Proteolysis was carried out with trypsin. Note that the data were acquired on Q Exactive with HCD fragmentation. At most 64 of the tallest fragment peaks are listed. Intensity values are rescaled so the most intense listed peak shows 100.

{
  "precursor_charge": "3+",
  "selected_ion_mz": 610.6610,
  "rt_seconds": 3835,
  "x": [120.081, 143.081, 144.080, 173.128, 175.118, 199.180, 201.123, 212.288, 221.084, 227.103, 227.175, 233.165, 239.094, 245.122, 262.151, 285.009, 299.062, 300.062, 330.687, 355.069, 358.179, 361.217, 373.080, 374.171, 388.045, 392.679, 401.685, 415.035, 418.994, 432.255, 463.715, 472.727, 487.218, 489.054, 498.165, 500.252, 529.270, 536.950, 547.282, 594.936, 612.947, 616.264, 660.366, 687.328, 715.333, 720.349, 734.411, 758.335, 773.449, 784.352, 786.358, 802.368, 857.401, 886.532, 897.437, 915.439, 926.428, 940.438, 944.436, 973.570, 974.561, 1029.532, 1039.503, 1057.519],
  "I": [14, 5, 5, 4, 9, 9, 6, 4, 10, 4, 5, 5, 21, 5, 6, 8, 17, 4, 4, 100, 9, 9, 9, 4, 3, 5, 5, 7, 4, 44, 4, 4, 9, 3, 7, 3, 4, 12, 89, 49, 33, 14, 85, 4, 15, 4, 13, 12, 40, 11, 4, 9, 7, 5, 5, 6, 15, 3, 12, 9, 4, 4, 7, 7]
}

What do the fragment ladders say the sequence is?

Charge 3+ and m/z 610.6610 put the neutral mass of the precursor at 1828.961 Da.

Take water plus a proton (19.018) as the start and read the y series from the C-terminus:
y1 175.118: +156.100 = R
y2 262.151: +87.033 = S
y3 361.217: +99.066 = V
y4 432.255: +71.038 = A
y5 547.282: +115.027 = D
y6 660.366: +113.084 = L/I
y7 773.449: +113.083 = L/I
y8 886.532: +113.083 = L/I
y9 973.570: +87.038 = S
From the end of the y ladder to the whole peptide (MH+): 856.40 = unidentified residues

From a start of one proton (1.007), the b ions read from the N-terminal end:
b2 143.081: +142.074 = possibly A + A
b? 500.252: +357.171 = unidentified residues
b? 758.335: +258.083 = possibly E + E
b? 857.401: +99.066 = V
b? 944.436: +87.035 = S
b? 1057.519: +113.083 = L/I

These singly charged ions give only part of the sequence: [142.074][357.171][258.083]VSLLLDAVSR. Leu and Ile weigh the same, so both are written L.

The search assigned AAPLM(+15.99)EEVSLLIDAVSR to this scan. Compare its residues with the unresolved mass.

142.074: AA, 142.074 by calculation
357.171: PLM(+15.99), 357.172 by calculation
258.083: EE, 258.085 by calculation
The peptide's calculated mass is 1828.960 Da.

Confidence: 99%
Fragment ions: 143.08 b2 | 173.13 int SL-CO | 175.12 y1 | 199.18 int LL-CO | 201.12 int SL | 227.18 int LL | 245.12 y2-NH3 | 262.15 y2 | 330.69 y6++ | 358.18 int PLM(+15.99) | 361.22 y3 | 432.26 y4 | 487.22 int PLM(+15.99)E | 500.25 b5 | 529.27 y5-H2O | 547.28 y5 | 616.26 int PLM(+15.99)EE | 660.37 y6 | 715.33 int PLM(+15.99)EEV | 758.34 b7 | 773.45 y7 | 857.40 b8 | 886.53 y8 | 926.43 b9-H2O | 944.44 b9 | 973.57 y9 | 1029.53 a10 | 1039.50 b10-H2O | 1057.52 b10